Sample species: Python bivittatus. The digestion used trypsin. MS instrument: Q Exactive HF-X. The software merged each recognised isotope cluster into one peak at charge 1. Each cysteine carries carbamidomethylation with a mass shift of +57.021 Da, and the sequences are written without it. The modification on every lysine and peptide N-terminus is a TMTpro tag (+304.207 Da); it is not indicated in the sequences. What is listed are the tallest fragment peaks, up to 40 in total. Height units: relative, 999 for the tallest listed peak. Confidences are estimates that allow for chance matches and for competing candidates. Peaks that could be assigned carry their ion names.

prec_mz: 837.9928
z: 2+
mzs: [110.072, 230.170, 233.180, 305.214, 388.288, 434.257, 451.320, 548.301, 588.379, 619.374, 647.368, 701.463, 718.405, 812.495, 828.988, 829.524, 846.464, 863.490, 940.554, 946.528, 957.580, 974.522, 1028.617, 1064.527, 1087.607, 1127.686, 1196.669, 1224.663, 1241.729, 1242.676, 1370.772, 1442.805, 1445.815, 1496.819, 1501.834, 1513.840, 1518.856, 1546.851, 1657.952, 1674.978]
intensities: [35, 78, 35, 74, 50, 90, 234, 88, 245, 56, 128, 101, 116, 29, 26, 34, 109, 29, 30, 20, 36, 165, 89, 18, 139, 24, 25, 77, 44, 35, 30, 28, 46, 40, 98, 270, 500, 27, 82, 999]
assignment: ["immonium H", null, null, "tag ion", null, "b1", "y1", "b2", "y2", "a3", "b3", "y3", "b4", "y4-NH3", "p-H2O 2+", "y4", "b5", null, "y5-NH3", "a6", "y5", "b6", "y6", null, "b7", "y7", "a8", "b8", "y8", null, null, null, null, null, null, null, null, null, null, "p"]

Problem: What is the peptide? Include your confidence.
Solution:
* ENVAQQLHK (almost certain)

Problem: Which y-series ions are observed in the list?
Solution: y1, y2, y3, y4, y5, y6, y7 and y8.

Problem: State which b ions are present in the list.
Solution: b1, b2, b3, b4, b5, b6, b7 and b8.

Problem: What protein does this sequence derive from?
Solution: Prostaglandin reductase 2 (PTGR2, A0A9F5MRA1), residues 229 to 237.